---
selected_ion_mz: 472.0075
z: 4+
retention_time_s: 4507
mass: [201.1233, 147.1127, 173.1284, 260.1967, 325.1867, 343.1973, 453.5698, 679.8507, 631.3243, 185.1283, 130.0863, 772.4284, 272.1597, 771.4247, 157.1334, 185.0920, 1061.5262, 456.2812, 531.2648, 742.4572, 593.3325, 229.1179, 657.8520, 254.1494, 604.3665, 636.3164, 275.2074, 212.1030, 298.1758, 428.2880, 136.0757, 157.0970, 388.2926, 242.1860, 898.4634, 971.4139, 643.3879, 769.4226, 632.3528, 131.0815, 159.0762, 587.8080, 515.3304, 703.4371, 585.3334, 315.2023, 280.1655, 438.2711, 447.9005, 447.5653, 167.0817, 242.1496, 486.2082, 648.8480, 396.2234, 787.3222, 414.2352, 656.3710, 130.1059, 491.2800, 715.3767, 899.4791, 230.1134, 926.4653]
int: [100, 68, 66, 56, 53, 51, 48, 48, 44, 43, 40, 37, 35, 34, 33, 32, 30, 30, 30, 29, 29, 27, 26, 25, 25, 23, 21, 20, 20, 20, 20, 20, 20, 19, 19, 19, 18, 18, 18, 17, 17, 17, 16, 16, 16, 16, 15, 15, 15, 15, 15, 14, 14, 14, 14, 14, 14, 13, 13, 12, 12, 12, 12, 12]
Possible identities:
1. LASALAPSIYEHEDIKK: firm
Modifications: none | Chemical formula: C85H137N21O27 | Error: +0.9 ppm | Matched intensity: 67% | Bond coverage: 13 of 16 | Measured neutral mass: 1884.001 Da | Order taken from the database: L1-A2, H12-D14
Peak labels:
130.0863	y1-NH3+
131.0815	internal-AS-CO
136.0757	immonium Y
147.1127	y1+
157.0970	internal-PS-CO
157.1334	a2+
159.0762	internal-AS
167.0817	internal-PS-H2O
173.1284	internal-SI-CO
185.0920	internal-PS
185.1283	b2+
201.1233	internal-SI
212.1030	internal-ASA-H2O
229.1179	internal-DI
230.1134	internal-ASA
242.1860	internal-IK
254.1494	b3-H2O+
272.1597	b3+
275.2074	y2+
280.1655	internal-PSI-H2O
298.1758	internal-PSI
315.2023	a4+
325.1867	b4-H2O+
343.1973	b4+
388.2926	y3+
428.2880	a5+
438.2711	b5-H2O+
453.5698	y11+++
456.2812	b5+
531.2648	y8++
587.8080	y9++
631.3243	y10++
679.8507	y11++
769.4226	y6+
898.4634	y7+
1061.5262	y8+

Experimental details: Species listed for the study: Homo sapiens and Mus musculus. The protease used was trypsin. Run on Q Exactive.